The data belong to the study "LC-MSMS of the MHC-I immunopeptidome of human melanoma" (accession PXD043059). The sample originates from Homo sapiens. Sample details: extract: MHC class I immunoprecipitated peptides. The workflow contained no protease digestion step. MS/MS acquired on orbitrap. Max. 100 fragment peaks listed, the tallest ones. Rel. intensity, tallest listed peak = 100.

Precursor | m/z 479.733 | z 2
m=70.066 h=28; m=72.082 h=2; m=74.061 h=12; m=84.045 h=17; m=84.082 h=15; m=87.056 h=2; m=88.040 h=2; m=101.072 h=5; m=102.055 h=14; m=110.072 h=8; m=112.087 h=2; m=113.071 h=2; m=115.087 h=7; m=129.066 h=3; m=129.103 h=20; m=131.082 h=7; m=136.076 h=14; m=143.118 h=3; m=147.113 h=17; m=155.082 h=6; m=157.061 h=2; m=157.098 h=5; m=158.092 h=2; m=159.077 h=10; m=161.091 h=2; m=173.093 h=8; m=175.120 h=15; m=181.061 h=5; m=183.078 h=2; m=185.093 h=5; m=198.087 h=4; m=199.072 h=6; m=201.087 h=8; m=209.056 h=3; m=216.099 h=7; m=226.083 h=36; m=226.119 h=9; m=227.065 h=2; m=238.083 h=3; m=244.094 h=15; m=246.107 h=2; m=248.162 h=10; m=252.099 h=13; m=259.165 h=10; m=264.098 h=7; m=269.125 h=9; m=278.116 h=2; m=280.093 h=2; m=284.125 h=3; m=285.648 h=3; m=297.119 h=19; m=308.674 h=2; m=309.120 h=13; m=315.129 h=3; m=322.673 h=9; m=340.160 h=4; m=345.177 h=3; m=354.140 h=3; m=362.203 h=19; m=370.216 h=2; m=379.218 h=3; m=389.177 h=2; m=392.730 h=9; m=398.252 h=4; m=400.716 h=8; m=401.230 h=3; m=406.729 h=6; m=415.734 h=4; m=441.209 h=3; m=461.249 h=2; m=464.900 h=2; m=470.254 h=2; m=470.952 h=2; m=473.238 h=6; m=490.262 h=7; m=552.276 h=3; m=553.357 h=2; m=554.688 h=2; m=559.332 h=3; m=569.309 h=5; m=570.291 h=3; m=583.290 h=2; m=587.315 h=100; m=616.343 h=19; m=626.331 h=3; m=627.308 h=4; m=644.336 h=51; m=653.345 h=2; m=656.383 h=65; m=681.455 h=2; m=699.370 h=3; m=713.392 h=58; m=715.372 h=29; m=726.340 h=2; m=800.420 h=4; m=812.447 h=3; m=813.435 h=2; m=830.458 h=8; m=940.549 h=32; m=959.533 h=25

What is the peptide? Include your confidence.
ENAGPQNTK
Probability: 0.99

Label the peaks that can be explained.
587.315 y_5, 644.336 y_6, 226.083 b_2-H2O, 715.372 y_7, 70.066 imm(P), 129.103 y_1-H2O, 297.119 b_3-H2O, 362.203 y_3, 84.045 imm(E-H2O), 147.113 y_1, 84.082 imm(K-NH3), 244.094 b_2, 102.055 a_1, 74.061 imm(T), 248.162 y_2, 226.119 PQ internal, 322.673 y_6++, 216.099 a_2, 490.262 y_4, 473.238 y_4-NH3, 155.082 GP internal, 101.072 imm(Q), 569.309 y_5-H2O, 340.160 PQN internal, 627.308 y_6-NH3, 570.291 y_5-NH3, 354.140 b_4-H2O, 129.066 AG internal, 285.648 y_5-NH3++, 626.331 y_6-H2O, 345.177 y_3-NH3, 441.209 PQNT internal, 315.129 b_3, 227.065 b_2-NH3, 87.056 imm(N)

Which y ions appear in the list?
y1, y2, y3, y4, y5, y6 and y7.

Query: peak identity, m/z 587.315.
At m/z 587.315 the ion is y_5, which denotes the last 5 residues (PQNTK), charge 1+.

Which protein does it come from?
Disks large-associated protein 5 (DLGAP5, Q15398), residues 664 to 672.